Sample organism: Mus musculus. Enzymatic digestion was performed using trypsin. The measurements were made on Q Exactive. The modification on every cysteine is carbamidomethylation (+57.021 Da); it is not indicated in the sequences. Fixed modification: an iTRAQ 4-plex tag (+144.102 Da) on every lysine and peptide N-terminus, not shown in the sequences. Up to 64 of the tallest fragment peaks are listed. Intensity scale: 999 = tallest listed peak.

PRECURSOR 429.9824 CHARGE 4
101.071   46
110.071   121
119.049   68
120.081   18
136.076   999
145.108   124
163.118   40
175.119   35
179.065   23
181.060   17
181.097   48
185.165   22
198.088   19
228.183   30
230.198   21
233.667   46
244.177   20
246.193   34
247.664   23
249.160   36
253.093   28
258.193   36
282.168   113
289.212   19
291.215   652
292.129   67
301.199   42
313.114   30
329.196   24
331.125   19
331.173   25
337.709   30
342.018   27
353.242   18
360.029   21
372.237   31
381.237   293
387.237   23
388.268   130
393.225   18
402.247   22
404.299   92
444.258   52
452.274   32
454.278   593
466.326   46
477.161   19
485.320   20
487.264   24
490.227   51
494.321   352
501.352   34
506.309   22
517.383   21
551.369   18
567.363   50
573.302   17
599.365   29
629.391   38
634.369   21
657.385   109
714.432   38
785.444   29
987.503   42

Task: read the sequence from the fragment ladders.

The uncharged mass of the precursor at m/z 429.9824 (4+) is 1715.900 Da.

The y series goes from the C-terminus, and its starting value is water plus a proton (19.018):
y1 291.215: +272.197 = K(+144.10)
y2 454.278: +163.063 = Y
y3 567.363: +113.085 = L/I
Subtracting the last y ion from MH+: 1149.54 = residues left unassigned

b series, reading in from the N-terminus, initial value a proton (1.007):
b1 282.168: +281.161 = H with the terminal +144.10
b2 381.237: +99.069 = V
b3 494.321: +113.084 = L/I
b4 657.385: +163.064 = Y
b5 785.444: +128.059 = Q
b7 987.503: +202.059 = perhaps A + M, or D + S (order unknown)

Joining the ladders at b 987.503 and y 567.363: 163.05 = Y

From these steps alone: HVLYQ<202.059>YLYK. L stands for leucine or isoleucine, which have the same mass.

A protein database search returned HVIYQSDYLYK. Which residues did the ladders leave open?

- SD: calculated 202.059, observed 202.059
Calculated mass 1715.913 Da; observed 1715.900 Da.

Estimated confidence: 0.90
Labelled peaks: Imm-Q at 101.07; Imm-H at 110.07; Imm-Y at 136.08; tag ion at 145.11; b(3)^2 at 247.66; b(1) at 282.17; y(1) at 291.22; internal-YQ at 292.13; internal-QSD-H2O at 313.11; b(4)^2 at 329.20; internal-QSD at 331.13; a(2) at 353.24; b(2) at 381.24; b(5)^2 at 393.23; y(2) at 454.28; a(3) at 466.33; b(3) at 494.32; y(3) at 567.36; a(4) at 629.39; b(4) at 657.39; b(5) at 785.44; b(7) at 987.50